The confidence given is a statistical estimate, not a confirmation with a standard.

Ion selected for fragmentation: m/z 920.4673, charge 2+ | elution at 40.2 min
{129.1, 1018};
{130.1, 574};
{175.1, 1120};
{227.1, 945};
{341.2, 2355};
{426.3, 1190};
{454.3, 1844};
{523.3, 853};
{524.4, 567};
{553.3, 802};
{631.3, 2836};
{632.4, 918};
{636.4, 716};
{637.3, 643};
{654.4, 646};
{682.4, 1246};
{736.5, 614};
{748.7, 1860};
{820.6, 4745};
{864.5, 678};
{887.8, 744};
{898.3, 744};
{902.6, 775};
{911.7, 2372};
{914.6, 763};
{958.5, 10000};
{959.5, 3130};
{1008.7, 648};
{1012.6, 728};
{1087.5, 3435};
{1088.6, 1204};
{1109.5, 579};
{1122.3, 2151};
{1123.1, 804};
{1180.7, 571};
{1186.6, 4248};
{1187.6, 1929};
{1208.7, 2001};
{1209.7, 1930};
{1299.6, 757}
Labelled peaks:
175.1: y1
958.5: y9
1087.5: y10
1186.6: y11
1299.6: y12
820.6: y15++
654.4: b6
523.3: b5-H2O
636.4: b6-H2O
736.5: b7-NH3
864.5: b8-H2O
911.7: prec-H2O++
959.5: y9 M+1
1088.6: y10 M+1
1187.6: y11 M+1
Suggested sequence: SLPENIVEPPMSGKADR - good, 90%
Theoretical neutral mass: 1838.9196 Da
Explained intensity: 55%
Cleavages seen: 6 of 16
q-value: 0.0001
Protein: Pleckstrin homology domain-containing family G member 3 (Plekhg3, Q4VAC9)
Protein positions: 1201-1217
Precursor neutral mass: 1838.920 Da
Order taken from the database: S1-L2, P3-N5, P9-D16

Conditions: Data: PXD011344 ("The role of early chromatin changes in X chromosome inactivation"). The sample derives from Mus musculus. The sample: strain: TX1072 female embryonic stem cell line or derived clone; material: embryonic stem cell nuclear extract; extract: anti-FLAG immunoprecipitation, on-bead digest. The proteins underwent trypsin digestion. Instrument and fragmentation method: Orbitrap Fusion, HCD. Low-resolution MS/MS; allow 0.5 m/z on fragment masses.